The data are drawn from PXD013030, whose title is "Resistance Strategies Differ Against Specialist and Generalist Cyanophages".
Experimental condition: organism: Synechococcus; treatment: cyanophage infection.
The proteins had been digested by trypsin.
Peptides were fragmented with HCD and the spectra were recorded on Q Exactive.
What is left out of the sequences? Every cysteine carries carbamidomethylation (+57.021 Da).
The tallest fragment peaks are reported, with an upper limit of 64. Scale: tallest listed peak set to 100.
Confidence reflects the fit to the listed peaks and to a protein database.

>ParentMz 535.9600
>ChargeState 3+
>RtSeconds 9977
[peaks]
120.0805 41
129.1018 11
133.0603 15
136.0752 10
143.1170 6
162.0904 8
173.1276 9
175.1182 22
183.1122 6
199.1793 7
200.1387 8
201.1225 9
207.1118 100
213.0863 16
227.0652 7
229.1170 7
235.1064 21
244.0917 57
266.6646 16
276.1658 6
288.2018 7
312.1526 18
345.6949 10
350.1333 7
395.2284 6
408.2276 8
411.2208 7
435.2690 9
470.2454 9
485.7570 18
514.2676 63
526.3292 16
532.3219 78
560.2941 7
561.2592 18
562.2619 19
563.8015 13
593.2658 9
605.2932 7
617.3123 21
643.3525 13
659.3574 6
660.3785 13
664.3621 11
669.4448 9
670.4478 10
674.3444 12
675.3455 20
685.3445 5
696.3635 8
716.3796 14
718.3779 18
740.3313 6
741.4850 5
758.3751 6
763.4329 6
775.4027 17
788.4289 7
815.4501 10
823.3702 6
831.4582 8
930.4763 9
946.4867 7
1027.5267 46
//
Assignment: LKEM(ox)SLLDQPFIR, firm, 99%
Modifications: oxidation on M4 | Formula: C72H120N18O21S | Matched intensity: 28% | Backbone bonds with an ion: 8 of 12 | Precursor neutral mass: 1604.858 Da
Peak assignments: {"120.0805": "F immonium", "175.1182": "y1", "266.6646": "y4++", "288.2018": "y2", "435.2690": "y3", "532.3219": "y4", "605.2932": "b5", "643.3525": "y5-NH3", "660.3785": "y5", "716.3796": "b12++", "718.3779": "b6", "758.3751": "y6-NH3", "775.4027": "y6", "831.4582": "b7", "946.4867": "b8"}